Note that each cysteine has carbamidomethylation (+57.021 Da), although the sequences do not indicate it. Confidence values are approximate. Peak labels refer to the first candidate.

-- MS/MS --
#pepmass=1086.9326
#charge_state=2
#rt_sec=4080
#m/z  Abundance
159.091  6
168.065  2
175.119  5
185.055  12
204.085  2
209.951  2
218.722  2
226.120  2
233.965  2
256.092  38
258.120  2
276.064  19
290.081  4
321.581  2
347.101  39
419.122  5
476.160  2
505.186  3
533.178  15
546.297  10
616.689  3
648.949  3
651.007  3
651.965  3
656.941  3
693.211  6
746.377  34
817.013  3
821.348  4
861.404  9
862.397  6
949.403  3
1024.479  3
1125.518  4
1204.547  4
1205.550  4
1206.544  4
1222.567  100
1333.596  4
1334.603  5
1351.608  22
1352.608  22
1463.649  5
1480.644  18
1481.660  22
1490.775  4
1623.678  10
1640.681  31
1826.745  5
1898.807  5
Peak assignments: 175.119 (y1 +R) | 546.297 (y4 +NKE) | 746.377 (y6 +AE) | 861.404 (y7 +D) | 1125.518 (y9 +TY) | 1222.567 (y10 +P) | 1351.608 (y11 +E) | 1480.644 (y12 +E) | 1640.681 (y13 +C) | 1826.745 (y14 +W) | 949.403 (y15²⁺ +A) | 276.064 (b2 +DC) | 347.101 (b3 +A) | 533.178 (b4 +W) | 693.211 (b5 +C) | 1204.547 (y10-H2O) | 1205.550 (y10-NH3) | 1333.596 (y11-H2O) | 505.186 (a4) | 290.081 (CE internal) | 419.122 (CEE internal) | 476.160 (WCE internal) | 159.091 (immonium W) | 1206.544 (y10-NH3 M+1) | 1334.603 (y11-H2O M+1) | 1352.608 (y11 M+1)
Best candidate: DCAWCEEPTYDAENKER
Posterior probability: 99%
Modified residues: only the fixed ones | Calculated monoisotopic mass: 2171.8524 Da | Bond coverage: 11 of 16 | Source protein: Integrin beta (MEDL_31186, A0A8S3SKP9) | Measured neutral mass: 2171.851 Da | Order not fixed by the main ion series: D1-C2, T9-Y10, A12-E13, N14-E16

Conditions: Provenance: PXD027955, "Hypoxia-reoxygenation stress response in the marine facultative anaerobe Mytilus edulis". The sample under study is from Mytilus edulis. The sample: material: digestive gland mitochondria; extract: phosphoprotein enrichment; treatment: hypoxia-reoxygenation (10 min anoxia, 15 min reoxygenation). Proteolysis: trypsin. Instrument used: Q Exactive.